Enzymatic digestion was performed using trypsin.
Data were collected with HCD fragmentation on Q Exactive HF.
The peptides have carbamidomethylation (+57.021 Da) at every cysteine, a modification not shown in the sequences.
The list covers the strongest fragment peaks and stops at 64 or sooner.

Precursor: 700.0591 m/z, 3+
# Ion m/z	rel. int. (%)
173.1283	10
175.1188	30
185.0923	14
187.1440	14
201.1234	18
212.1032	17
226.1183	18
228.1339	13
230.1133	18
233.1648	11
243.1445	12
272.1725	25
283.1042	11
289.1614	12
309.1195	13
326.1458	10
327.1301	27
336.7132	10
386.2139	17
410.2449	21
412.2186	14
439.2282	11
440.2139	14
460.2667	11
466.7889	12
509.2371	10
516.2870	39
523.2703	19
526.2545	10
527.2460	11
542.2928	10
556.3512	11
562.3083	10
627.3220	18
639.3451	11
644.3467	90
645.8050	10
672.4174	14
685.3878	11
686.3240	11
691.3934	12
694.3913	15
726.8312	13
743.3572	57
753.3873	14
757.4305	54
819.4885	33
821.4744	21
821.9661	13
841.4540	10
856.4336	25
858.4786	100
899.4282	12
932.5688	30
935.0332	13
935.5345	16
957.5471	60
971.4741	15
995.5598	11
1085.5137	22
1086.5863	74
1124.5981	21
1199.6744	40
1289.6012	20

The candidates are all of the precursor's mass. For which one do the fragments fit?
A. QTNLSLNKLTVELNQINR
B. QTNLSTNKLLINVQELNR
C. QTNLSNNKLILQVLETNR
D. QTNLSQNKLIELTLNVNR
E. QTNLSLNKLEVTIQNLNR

E = QTNLSLNKLEVTIQNLNR.

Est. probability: 99%
Identified fragments:
* 173.13 = int LS-28
* 175.12 = y1
* 201.12 = int LS
* 212.10 = b2-18
* 228.13 = int NL
* 230.11 = b2
* 243.14 = int NK
* 289.16 = y2
* 326.15 = b3-18
* 327.13 = b3-17
* 439.23 = b4-18
* 440.21 = b4-17
* 516.29 = y4
* 527.25 = b5-17
* 562.31 = b10-18^2
* 627.32 = y5-17
* 639.35 = b6-18
* 644.35 = y5
* 753.39 = b7-18
* 757.43 = y6
* 821.47 = y14^2
* 841.45 = y7-17
* 858.48 = y7
* 935.03 = y16^2
* 935.53 = y16^2 isotope
* 957.55 = y8
* 995.56 = b9-17
* 1086.59 = y9
* 1124.60 = b10-17
* 1199.67 = y10